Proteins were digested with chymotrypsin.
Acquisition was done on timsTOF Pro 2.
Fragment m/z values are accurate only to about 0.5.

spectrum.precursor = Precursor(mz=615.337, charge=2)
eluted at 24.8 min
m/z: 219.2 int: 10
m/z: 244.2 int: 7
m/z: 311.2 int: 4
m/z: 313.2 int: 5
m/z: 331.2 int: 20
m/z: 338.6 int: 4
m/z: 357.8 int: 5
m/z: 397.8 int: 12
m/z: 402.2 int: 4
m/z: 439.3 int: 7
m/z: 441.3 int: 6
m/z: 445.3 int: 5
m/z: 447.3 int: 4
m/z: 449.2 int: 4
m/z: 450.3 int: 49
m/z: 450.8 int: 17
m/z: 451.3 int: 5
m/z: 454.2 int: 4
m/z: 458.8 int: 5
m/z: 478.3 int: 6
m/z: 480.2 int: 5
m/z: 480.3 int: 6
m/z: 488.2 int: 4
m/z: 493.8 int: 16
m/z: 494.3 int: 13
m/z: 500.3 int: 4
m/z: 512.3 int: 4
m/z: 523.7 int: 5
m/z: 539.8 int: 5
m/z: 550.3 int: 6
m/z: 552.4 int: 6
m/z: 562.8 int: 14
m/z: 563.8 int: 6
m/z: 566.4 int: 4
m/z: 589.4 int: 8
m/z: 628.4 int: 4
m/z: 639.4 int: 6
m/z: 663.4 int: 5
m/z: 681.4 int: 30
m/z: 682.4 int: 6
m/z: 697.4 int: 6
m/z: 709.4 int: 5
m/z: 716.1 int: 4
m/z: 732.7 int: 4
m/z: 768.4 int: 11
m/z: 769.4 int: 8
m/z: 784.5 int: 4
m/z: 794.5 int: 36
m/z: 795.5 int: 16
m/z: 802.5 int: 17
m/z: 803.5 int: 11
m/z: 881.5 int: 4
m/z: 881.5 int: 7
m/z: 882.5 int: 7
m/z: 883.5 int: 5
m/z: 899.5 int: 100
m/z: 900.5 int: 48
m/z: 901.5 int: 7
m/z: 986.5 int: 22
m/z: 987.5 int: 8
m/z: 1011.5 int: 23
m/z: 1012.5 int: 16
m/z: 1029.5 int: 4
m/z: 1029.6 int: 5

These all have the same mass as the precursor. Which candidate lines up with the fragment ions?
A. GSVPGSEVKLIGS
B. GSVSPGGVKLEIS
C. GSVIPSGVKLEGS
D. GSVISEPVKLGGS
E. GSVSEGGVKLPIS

Choice B, GSVSPGGVKLEIS. Counting the matched b and y ions gives 6 for A, 15 for B, 6 for C, 6 for D and 9 for E.

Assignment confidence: 0.99
Fragment annotation:
219.2 y2
589.4 y5
802.5 y8
899.5 y9
450.3 y9++
986.5 y10
493.8 y10++
244.2 b3
331.2 b4
769.4 b9
1011.5 b11
562.8 b12++
784.5 y8-H2O
881.5 y9-H2O
313.2 b4-H2O
803.5 y8 M+1
900.5 y9 M+1
987.5 y10 M+1
1012.5 b11 M+1